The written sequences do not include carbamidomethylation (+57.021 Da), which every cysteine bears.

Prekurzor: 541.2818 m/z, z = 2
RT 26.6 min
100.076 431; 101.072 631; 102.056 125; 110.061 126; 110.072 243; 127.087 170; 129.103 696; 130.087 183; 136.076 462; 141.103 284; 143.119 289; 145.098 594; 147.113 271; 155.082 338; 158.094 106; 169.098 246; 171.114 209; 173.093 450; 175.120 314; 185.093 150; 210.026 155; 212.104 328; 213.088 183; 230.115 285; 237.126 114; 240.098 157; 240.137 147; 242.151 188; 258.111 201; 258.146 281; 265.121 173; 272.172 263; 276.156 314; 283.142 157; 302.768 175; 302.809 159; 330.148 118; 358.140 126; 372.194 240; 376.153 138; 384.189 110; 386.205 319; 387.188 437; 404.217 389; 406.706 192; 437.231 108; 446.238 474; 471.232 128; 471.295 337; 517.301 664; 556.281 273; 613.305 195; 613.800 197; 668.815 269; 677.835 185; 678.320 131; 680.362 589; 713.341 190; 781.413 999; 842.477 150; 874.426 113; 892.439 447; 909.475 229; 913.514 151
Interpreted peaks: 781.413: y6, 129.103: y1-H2O, 517.301: y4, 101.072: Imm-Q, 145.098: a2, 680.362: y5, 446.238: y7-H2O^2+, 136.076: Imm-Y, 173.093: b2, 892.439: y7-NH3, 387.188: y3-NH3, 404.217: y3, 155.082: b2-H2O, 212.104: TQ-H2O internal, 386.205: y3-H2O, 276.156: y2, 230.115: TQ internal, 258.146: y2-H2O, 147.113: y1, 909.475: y7, 258.111: QE internal, 242.151: LQ internal, 130.087: y1-NH3, 265.121: TY internal, 240.098: QE-H2O internal, 283.142: b3-H2O, 102.056: Imm-E, 237.126: TY-CO internal, 384.189: b4-H2O
Putative peptide: ATQTYLQEK, 0.99
Mods: none
Elemental formula: C47H76N12O17
Precursor mass error: +3.6 ppm
Bond coverage: 7 of 8
Measured neutral mass: 1080.549 Da

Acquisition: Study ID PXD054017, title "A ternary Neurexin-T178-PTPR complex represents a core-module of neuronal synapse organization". The study's record names Mus musculus and Rattus norvegicus. The digest was prepared with trypsin. Fragmentation type: HCD.